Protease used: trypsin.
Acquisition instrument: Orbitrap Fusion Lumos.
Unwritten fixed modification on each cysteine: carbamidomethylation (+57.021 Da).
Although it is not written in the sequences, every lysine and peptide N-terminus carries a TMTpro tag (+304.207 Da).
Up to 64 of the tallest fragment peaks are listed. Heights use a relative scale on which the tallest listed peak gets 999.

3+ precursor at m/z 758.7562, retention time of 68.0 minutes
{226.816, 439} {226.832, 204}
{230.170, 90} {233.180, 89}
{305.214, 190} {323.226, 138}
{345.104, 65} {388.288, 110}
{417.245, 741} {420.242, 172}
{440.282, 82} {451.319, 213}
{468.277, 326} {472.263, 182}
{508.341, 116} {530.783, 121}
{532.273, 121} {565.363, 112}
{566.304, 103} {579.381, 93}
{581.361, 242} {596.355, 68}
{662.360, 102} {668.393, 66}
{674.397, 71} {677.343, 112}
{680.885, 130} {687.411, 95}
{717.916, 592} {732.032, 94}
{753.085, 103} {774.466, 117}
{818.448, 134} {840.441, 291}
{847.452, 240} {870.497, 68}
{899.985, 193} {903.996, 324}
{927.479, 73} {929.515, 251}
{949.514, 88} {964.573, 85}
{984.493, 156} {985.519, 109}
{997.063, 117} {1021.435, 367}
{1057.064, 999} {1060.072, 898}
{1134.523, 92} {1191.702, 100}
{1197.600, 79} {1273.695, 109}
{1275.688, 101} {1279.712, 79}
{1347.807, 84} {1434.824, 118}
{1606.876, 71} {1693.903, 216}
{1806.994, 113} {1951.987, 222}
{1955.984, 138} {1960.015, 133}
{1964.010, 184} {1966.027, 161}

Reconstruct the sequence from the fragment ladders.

With m/z 758.7562 and charge 3+, the precursor has a neutral mass of 2273.247 Da.

Reading the y ions from the C-terminus, with water plus a proton (19.018) as the start:
y 417.245: +398.227 = a gap of unknown composition
y 532.273: +115.028 = D
y 964.573: +432.300 = K(+304.21)
y 1191.702: +227.129 = possibly A + R, or L/I + N, or Q + V (order not shown)
y 1434.824: +243.122 = possibly R + S (order not shown)
y 1606.876: +172.052 = possibly D + G (order not shown)
y 1693.903: +87.027 = S
y 1806.994: +113.091 = L/I
From the end of the y ladder to the whole peptide (MH+): 467.26 = Y with the terminal +304.21

b series | from N-terminus | start H+ (1.007):
b1 468.277: +467.270 = Y with the terminal +304.21
b2 581.361: +113.084 = L/I
b3 668.393: +87.032 = S
b5 840.441: +172.048 = possibly D + G (order not shown)
b6 927.479: +87.038 = S
b7 984.493: +57.014 = G
b9 1197.600: +213.107 = possibly G + R, or N + V (order not shown)

From b 984.493, y 1191.702 and the neutral mass: 99.07 = V
From b 1197.600, y 1191.702 and the neutral mass: 114.04 = N
From b 1197.600, y 964.573 and the neutral mass: 113.09 = L/I

Combined: YLS{172.048}SGVNLKD{398.227}. These steps give only the mass of each gap. L is written for L/I.

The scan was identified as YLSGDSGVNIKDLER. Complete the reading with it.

172.048: GD, 172.048 by calculation
398.227: LER, 398.228 by calculation
Peptide mass: 2273.251 Da (calculated).

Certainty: firm, 99%
Labelled peaks: {"305.214": "tag ion", "417.245": "y(3)", "440.282": "a(1)", "468.277": "b(1)", "532.273": "y(4)", "581.361": "b(2)", "596.355": "y(7)^2", "668.393": "b(3)", "674.397": "y(9)^2", "717.916": "y(10)^2", "753.085": "prec-NH3^3", "840.441": "b(5)", "847.452": "y(13)^2", "903.996": "y(14)^2", "927.479": "b(6)", "929.515": "b(12)^2", "964.573": "y(5)", "984.493": "b(7)", "1191.702": "y(7)", "1197.600": "b(9)", "1434.824": "y(10)", "1606.876": "y(12)", "1693.903": "y(13)", "1806.994": "y(14)"}